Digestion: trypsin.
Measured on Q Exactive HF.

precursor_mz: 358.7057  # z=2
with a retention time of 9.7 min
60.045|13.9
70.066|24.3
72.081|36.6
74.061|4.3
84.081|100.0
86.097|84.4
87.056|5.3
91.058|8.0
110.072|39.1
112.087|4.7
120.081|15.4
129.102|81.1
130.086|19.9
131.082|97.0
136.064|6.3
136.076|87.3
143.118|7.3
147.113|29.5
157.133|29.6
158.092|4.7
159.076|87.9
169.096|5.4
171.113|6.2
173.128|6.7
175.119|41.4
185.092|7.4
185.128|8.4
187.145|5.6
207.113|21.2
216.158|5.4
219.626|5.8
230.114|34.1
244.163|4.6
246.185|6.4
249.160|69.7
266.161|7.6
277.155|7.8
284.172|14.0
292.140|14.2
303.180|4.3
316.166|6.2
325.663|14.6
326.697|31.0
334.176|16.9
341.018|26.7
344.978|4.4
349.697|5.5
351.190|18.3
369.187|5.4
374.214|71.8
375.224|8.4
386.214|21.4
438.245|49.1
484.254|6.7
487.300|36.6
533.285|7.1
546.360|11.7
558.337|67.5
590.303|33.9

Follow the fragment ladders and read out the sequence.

The precursor at m/z 358.7057 with charge 2+ has a neutral mass of 715.397 Da.

y series read C-terminus first; origin at water plus a proton (19.018):
y1 175.119: +156.101 = R
y2 303.180: +128.061 = Q
y3 374.214: +71.034 = A
y4 487.300: +113.086 = L/I
y5 558.337: +71.037 = A
The gap from the last y ion to the whole peptide (MH+) is 158.07, which corresponds to a gap consistent with A + S, or G + T

b series, N-terminal residue first, counted from a proton (1.007):
b2 159.076: +158.069 = a gap consistent with A + S, or G + T
b3 230.114: +71.038 = A

Reading, N- to C-terminus: <gap 158.069>ALAQR (unresolved stretches are given as masses). Leu and Ile weigh the same, so both are written L.

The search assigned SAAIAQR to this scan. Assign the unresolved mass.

SA weighs 158.069, for the gap of 158.069.
The peptide's calculated mass is 715.398 Da.

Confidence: secure
Annotated peaks: 60.05 is a1, 86.10 is Imm-L/I, 112.09 is Imm-R-NH3, 131.08 is a2, 158.09 is y1-NH3, 159.08 is b2, 175.12 is y1, 230.11 is b3, 303.18 is y2, 374.21 is y3, 487.30 is y4, 558.34 is y5